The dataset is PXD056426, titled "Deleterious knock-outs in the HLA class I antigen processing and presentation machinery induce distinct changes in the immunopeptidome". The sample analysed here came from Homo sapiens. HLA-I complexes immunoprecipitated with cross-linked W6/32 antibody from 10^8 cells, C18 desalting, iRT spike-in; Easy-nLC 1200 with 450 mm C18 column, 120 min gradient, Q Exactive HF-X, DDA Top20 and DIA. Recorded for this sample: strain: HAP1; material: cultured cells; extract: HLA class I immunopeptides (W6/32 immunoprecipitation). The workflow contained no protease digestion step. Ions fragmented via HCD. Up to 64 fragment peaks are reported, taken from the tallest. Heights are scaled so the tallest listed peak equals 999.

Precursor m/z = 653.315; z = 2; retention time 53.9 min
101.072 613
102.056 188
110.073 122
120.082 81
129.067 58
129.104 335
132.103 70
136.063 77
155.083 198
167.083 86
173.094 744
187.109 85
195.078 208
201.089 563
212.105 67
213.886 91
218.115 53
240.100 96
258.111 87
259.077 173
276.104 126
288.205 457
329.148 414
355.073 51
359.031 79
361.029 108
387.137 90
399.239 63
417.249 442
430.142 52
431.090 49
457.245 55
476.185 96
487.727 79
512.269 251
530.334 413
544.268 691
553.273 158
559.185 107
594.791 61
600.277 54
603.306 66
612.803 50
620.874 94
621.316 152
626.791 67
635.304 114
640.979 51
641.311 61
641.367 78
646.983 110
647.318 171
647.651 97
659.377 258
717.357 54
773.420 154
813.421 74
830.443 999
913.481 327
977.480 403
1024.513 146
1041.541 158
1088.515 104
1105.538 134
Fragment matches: 830.443 [y7], 173.094 [a2], 544.268 [y9-H2O++], 101.072 [imm(Q)], 201.089 [b2], 288.205 [y2], 417.249 [y3], 329.148 [b3], 530.334 [y4], 977.480 [y8], 913.481 [y8-CH4SO], 659.377 [y5], 102.056 [imm(E)], 1041.541 [y9-CH4SO], 553.273 [y9++], 773.420 [y6], 621.316 [prec-CH4SO++], 1105.538 [y9], 276.104 [QM(+15.99) internal], 1088.515 [y9-NH3], 240.100 [EQ-H2O internal], 476.185 [b4], 258.111 [EQ internal], 641.367 [y5-H2O], 813.421 [y7-NH3], 132.103 [y1], 399.239 [y3-H2O]
Likeliest peptide: AEQM(+15.99)GNELERL (prob. 99%)
Modifications: oxidation on M4
Intensity explained: 68%
Bonds covered: 9 of 10
Precursor neutral mass: 1304.615 Da
Order taken from the database: A1-E2